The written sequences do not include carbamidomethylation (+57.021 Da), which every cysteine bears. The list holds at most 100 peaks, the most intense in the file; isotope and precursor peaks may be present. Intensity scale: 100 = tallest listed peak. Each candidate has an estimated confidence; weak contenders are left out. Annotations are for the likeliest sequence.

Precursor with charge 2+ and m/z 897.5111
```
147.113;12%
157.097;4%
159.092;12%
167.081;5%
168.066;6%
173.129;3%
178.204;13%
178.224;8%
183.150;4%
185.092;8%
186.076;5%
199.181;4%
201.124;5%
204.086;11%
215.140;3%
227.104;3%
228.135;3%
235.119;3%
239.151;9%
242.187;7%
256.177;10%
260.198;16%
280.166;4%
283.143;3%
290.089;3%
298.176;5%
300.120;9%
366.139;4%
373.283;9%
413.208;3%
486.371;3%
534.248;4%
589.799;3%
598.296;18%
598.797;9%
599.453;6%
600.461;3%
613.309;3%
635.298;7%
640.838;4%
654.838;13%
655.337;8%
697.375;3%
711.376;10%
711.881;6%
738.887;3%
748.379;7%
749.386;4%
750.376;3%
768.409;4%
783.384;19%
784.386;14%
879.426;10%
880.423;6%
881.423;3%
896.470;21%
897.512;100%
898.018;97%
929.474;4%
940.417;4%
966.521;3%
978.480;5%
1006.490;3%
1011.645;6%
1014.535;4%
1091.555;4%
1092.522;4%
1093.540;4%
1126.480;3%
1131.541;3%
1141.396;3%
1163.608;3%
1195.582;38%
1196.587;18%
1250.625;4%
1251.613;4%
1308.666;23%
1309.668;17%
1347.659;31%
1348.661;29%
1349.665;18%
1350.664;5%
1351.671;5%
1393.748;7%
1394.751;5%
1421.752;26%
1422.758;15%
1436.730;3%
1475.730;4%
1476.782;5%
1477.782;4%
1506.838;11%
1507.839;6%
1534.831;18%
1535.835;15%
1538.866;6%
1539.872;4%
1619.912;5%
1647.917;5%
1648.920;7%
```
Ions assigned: 147.113 (y1), 260.198 (y2), 373.283 (y3), 486.371 (y4), 599.453 (y5), 1011.645 (y9), 1538.866 (y13), 256.177 (b2), 783.384 (b6), 1195.582 (b10), 598.296 (b10 2+), 1308.666 (b11), 654.838 (b11 2+), 1421.752 (b12), 711.376 (b12 2+), 1534.831 (b13), 1647.917 (b14), 242.187 (y2-H2O), 239.151 (b2-NH3), 879.426 (b7-NH3), 1393.748 (a12), 1506.838 (a13), 897.512 (precursor 2+), 157.097 (PS-CO internal), 167.081 (PS-H2O internal), 185.092 (PS internal), 280.166 (LPS-H2O internal), 298.176 (LPS internal), 300.120 (PSD internal), 413.208 (DLPS internal), 159.092 (Imm-W), 598.797 (b10 2+ 13C), 600.461 (y5 13C), 655.337 (b11 2+ 13C), 711.881 (b12 2+ 13C), 784.386 (b6 13C), 880.423 (b7-NH3 13C), 881.423 (b7-NH3 13C2), 898.018 (precursor 2+ 13C), 1196.587 (b10 13C), 1309.668 (b11 13C), 1394.751 (a12 13C), 1422.758 (b12 13C), 1507.839 (a13 13C), 1535.835 (b13 13C), 1539.872 (y13 13C), 1648.920 (b14 13C)
Top hit: VRPWEDLPSDLLLLK
Assignment confidence: 99%
Could also be: none in contention
Modified residues: none
Monoisotopic mass: 1793.0087 Da
Precursor mass error: -0.6 ppm
Residues whose order the peaks leave open: V1-R2, P3-D6, L7-D10

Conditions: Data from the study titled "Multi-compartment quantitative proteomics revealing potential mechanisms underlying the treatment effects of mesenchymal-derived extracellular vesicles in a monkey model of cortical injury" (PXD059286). Derived from Macaca mulatta. Sample details: material: depleted plasma; health: cortical injury of primary motor cortex; time: 14 days after injury (before second infusion). Enzymatic digestion was performed using trypsin. The spectra come from Orbitrap Fusion Lumos, and fragmentation was by HCD.